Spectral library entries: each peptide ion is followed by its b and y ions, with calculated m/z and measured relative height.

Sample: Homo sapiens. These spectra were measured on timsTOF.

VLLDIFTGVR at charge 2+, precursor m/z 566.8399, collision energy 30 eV
326.244	339 "b3"
331.209	114 "y3"
432.257	314 "y4"
441.271	227 "b4"
554.355	134 "b5"
579.325	307 "y5"
692.409	584 "y6"
807.436	393 "y7"
920.520	1000 "y8"
1033.604	275 "y9"

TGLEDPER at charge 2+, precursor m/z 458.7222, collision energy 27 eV
272.160	464 "b3"
401.203	361 "b4"
401.214	936 "y3"
516.230	288 "b5"
516.241	240 "y4"
645.284	1000 "y5"
758.368	618 "y6"
815.389	481 "y7"

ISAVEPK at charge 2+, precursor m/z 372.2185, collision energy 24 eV
244.166	763 "y2"
373.208	504 "y3"
472.277	629 "y4"
543.314	518 "y5"
630.346	1000 "y6"

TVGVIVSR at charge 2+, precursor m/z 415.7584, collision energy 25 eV
258.145	203 "b3"
361.219	194 "y3"
474.303	301 "y4"
573.372	447 "y5"
630.393	1000 "y6"
729.462	119 "y7"

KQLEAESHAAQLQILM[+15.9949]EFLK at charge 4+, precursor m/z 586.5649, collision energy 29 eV
260.197	351 "y2"
407.265	137 "y3"
533.270	607 "b10²⁺"
536.308	417 "y4"
597.299	780 "b11²⁺"
653.841	667 "b12²⁺"
683.343	464 "y5"
699.367	369 "b6"
717.870	1000 "b13²⁺"
774.412	780 "b14²⁺"
786.399	322 "b7"
796.427	333 "y6"
909.511	339 "y7"
1037.570	262 "y8"
1065.532	268 "b10"
1193.591	363 "b11"

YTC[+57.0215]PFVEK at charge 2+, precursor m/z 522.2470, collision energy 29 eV
375.224	833 "y3"
425.149	600 "b3"
522.292	1000 "y4"
619.345	967 "y5"
768.339	567 "b6"
779.376	678 "y6"
880.423	867 "y7"

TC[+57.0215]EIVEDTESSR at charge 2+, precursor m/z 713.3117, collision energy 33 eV
262.086	207 "b2"
349.183	146 "y3"
391.128	516 "b3"
478.226	152 "y4"
504.212	222 "b4"
579.273	164 "y5"
603.281	154 "b5"
694.300	335 "y6"
732.323	99 "b6"
823.343	1000 "y7"
847.350	51 "b7"
922.411	585 "y8"
1035.495	117 "y9"
1164.538	361 "y10"
1324.568	47 "y11"

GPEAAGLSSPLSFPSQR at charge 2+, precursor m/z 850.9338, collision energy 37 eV
284.124	890 "b3"
355.161	840 "b4"
426.198	1000 "b5"
483.220	660 "b6"
487.262	650 "y4"
596.304	420 "b7"
634.331	760 "y5"
721.363	950 "y6"
770.368	700 "b9"
931.500	840 "y8"
980.505	620 "b11"
1018.532	460 "y9"
1067.537	980 "b12"
1105.564	780 "y10"
1214.605	210 "b13"
1218.648	350 "y11"
1275.669	260 "y12"
1417.743	560 "y14"
1526.749	890 "b16"

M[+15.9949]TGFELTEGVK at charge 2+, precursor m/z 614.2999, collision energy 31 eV
249.090	854 "b2"
306.112	1000 "b3"
432.245	473 "y4"
533.293	727 "y5"
582.223	709 "b5"
646.377	627 "y6"
695.307	309 "b6"
775.420	600 "y7"
922.488	236 "y8"
979.509	818 "y9"
1080.557	536 "y10"